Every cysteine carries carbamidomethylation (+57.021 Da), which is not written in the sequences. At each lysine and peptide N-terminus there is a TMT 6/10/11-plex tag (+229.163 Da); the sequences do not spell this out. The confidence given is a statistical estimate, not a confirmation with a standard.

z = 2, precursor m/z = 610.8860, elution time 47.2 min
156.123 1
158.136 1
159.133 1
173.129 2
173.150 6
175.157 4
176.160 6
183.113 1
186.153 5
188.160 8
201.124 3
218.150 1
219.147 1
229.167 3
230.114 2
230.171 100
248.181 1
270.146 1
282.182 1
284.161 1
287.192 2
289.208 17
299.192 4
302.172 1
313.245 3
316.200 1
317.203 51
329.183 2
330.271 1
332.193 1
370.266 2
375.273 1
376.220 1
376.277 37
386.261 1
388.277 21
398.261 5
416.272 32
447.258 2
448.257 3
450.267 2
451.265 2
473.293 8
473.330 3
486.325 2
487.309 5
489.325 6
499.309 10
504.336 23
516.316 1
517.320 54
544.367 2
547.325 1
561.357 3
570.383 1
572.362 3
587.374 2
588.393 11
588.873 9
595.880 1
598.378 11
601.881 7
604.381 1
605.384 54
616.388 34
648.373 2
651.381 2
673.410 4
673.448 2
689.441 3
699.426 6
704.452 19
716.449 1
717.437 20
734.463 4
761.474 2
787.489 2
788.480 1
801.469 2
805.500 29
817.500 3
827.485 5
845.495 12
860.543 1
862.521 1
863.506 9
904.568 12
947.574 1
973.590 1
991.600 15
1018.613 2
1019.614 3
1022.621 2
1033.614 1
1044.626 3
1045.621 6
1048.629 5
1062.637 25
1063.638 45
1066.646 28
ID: SVTVTQK, probability 99%
Chemical formula: C48[13C]8H99N11[15N]2O16 | Intensity explained: 69% | Bond coverage: 6 of 6 | Taxon: Mus musculus | Observed mass: 1219.757 Da
Assigned peaks:
mz,ion
376.28,y1
504.34,y2
605.38,y3
704.45,y4
805.50,y5
904.57,y6
317.20,b1
416.27,b2
517.32,b3
616.39,b4
717.44,b5
845.50,b6
486.33,y2-H2O
487.31,y2-NH3
587.37,y3-H2O
787.49,y5-H2O
788.48,y5-NH3
398.26,b2-H2O
499.31,b3-H2O
598.38,b4-H2O
699.43,b5-H2O
827.49,b6-H2O
289.21,a1
388.28,a2
489.33,a3
588.39,a4
689.44,a5
817.50,a6
601.88,prec-H2O 2+
173.13,VT-CO internal
183.11,VT-H2O internal
201.12,VT internal
230.11,TQ internal
284.16,TVT-H2O internal
302.17,TVT internal
329.18,VTQ internal
230.17,whole tag

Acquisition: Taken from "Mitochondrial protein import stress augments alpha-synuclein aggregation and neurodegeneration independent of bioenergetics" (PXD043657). The sample was taken from Mus musculus. Conditions of this sample: material: spinal cord, Triton X-100 insoluble fraction; extract: 0.5% Triton X-100 insoluble fraction. Proteins were subjected to digestion with trypsin. The mass spectrometer was Orbitrap Fusion Lumos.